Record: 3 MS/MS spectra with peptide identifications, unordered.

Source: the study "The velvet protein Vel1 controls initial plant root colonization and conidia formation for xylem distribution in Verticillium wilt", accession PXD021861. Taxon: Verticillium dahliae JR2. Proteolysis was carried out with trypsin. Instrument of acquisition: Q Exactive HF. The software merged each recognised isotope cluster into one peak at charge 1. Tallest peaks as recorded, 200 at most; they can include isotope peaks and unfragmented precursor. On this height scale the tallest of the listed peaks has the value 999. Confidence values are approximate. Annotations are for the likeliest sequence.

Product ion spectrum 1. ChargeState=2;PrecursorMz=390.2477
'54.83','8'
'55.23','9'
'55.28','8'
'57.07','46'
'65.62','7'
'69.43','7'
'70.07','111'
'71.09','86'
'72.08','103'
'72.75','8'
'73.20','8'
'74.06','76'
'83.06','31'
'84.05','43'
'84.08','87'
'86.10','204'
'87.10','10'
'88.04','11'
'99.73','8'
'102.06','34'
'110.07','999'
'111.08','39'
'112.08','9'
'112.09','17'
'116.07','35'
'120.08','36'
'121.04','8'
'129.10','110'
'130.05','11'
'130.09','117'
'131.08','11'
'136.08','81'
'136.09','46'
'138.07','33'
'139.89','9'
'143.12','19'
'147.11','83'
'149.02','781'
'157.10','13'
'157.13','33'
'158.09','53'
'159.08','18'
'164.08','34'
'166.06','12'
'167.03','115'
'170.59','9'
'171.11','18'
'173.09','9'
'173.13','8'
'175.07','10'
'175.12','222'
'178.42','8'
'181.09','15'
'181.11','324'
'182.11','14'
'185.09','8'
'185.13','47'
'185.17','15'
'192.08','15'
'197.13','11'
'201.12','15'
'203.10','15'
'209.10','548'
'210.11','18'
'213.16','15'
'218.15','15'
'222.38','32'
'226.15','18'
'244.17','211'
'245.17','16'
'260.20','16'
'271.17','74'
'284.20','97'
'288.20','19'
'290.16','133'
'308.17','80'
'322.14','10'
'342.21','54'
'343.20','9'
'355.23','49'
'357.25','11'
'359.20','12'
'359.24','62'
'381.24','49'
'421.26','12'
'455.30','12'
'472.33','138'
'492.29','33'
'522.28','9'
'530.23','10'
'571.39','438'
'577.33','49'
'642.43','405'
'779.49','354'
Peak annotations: 175.12 [y1 +R]; 288.20 [y2 +L]; 359.24 [y3 +A]; 472.33 [y4 +L]; 571.39 [y5 +V]; 642.43 [y6 +A]; 209.10 [b2 +HA]; 308.17 [b3 +V]; 421.26 [b4 +L]; 492.29 [b5 +A]; 158.09 [y1-NH3]; 271.17 [y2-NH3]; 342.21 [y3-NH3]; 455.30 [y4-NH3]; 290.16 [b3-H2O]; 181.11 [a2]; 381.24 [precursor-H2O²⁺]; 779.49 [precursor]; 143.12 [int(AV-CO)]; 157.13 [int(LA-CO)]; 171.11 [int(AV)]; 185.13 [int(LA)]; 185.17 [int(VL-CO)]; 213.16 [int(VL)]; 284.20 [int(AVL)]; 355.23 [int(AVLA)]; 72.08 [immonium V]; 86.10 [immonium L/I]; 110.07 [immonium H]; 112.09 [immonium R-NH3]; 87.10 [immonium L/I isotope]; 111.08 [immonium H isotope]; 112.08 [immonium H 2nd isotope]; 182.11 [a2 isotope]; 210.11 [b2 isotope]
Best candidate: HAVLALR
Chance of being right: 0.99
Mods: none; Matched intensity: 64%; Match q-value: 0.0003

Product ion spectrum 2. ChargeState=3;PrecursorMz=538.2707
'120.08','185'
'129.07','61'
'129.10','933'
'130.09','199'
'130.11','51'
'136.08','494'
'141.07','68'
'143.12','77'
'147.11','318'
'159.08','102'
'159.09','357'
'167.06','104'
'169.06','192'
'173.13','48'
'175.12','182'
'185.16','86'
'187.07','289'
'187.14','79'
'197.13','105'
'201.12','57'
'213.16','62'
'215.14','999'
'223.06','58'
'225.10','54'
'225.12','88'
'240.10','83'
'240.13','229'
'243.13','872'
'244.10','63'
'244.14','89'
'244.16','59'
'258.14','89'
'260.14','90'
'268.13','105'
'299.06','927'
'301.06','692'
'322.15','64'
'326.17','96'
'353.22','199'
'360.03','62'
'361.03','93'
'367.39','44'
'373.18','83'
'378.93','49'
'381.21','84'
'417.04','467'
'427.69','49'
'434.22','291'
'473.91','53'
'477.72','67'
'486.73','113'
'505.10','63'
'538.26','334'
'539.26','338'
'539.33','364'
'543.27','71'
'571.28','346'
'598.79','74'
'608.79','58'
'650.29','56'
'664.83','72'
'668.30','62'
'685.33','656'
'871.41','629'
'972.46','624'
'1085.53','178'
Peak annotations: 147.11 [y1 +K]; 434.22 [y4 +GTE]; 571.28 [y5 +H]; 685.33 [y6 +N]; 871.41 [y7 +W]; 972.46 [y8 +T]; 486.73 [y8²⁺]; 1085.53 [y9 +L]; 543.27 [y9²⁺]; 187.07 [b2 +EG]; 129.10 [y1-H2O]; 130.09 [y1-NH3]; 668.30 [y6-NH3]; 427.69 [y7-NH3²⁺]; 477.72 [y8-H2O²⁺]; 598.79 [y10-H2O²⁺]; 169.06 [b2-H2O]; 268.13 [b3-H2O]; 381.21 [b4-H2O]; 159.08 [a2]; 258.14 [a3]; 159.09 [immonium W]; 130.11 [y1-H2O isotope]
Best candidate: EGVLELTWNHGTEK
Chance of being right: 0.99
Mods: none; Matched intensity: 41%; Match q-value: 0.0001

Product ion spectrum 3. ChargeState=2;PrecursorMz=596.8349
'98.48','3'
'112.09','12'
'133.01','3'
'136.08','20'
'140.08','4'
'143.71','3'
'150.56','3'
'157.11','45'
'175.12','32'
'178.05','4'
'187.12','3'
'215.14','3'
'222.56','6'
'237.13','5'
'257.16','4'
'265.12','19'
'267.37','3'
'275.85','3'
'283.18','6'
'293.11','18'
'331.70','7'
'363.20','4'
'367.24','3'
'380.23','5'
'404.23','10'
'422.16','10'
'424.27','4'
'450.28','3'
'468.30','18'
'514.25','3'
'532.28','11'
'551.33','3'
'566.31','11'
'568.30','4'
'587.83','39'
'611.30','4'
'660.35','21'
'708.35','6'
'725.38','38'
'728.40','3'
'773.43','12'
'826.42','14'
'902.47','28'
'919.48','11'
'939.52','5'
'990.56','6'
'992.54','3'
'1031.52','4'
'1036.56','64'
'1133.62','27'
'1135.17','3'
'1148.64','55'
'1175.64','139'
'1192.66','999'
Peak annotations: 175.12 [y1 +R]; 725.38 [y6]; 363.20 [y6²⁺]; 826.42 [y7 +T]; 939.52 [y8 +I]; 1036.56 [y9 +P]; 367.24 [b3 +RPI]; 468.30 [b4 +T]; 283.18 [b5²⁺ +P]; 331.70 [b6²⁺ +P]; 380.23 [b7²⁺ +P]; 919.48 [b8 +C(cam)]; 157.11 [y1-H2O]; 257.16 [y2-NH3]; 514.25 [y4-NH3]; 611.30 [y5-NH3]; 708.35 [y6-NH3]; 237.13 [b2-NH3]; 450.28 [b4-H2O]; 587.83 [precursor-H2O²⁺]; 1192.66 [precursor]; 112.09 [immonium R-NH3]
Best candidate: RPITPPPC(cam)VR
Chance of being right: 0.90
Mods: carbamidomethylation on C8; Matched intensity: 75%; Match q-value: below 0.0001